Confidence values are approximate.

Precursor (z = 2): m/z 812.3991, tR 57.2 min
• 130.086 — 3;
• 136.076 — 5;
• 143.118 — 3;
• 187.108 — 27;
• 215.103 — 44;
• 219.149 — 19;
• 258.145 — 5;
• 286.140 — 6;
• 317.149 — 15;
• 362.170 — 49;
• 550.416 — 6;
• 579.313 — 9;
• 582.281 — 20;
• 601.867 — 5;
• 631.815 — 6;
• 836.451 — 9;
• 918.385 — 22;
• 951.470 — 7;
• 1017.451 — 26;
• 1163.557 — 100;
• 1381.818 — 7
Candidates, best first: {"DVFVPDDKEE[+57.0215]FVK": "45%", "DVFVPDDKEEFVK[+57.0215]": "20%", "other": "35%"}
The peaks do not settle the modification site.
Precursor neutral mass: 1622.784 Da
Assignments for the first candidate:
m/z 130.086: y1-NH3
m/z 187.108: a2
m/z 215.103: b2
m/z 258.145: internal KE
m/z 362.170: b3
m/z 579.313: y4
m/z 582.281: y9++
m/z 631.815: y10++
m/z 836.451: y6
m/z 951.470: y7
m/z 1163.557: y9

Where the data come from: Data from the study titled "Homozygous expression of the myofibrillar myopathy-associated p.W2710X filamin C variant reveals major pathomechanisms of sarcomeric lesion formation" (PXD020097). Sample from Mus musculus. Sample conditions: material: soleus muscle fiber sarcoplasm, laser-microdissected; extract: tryptic digest. The digesting enzyme was trypsin. The experiment used Q Exactive as its mass spectrometer.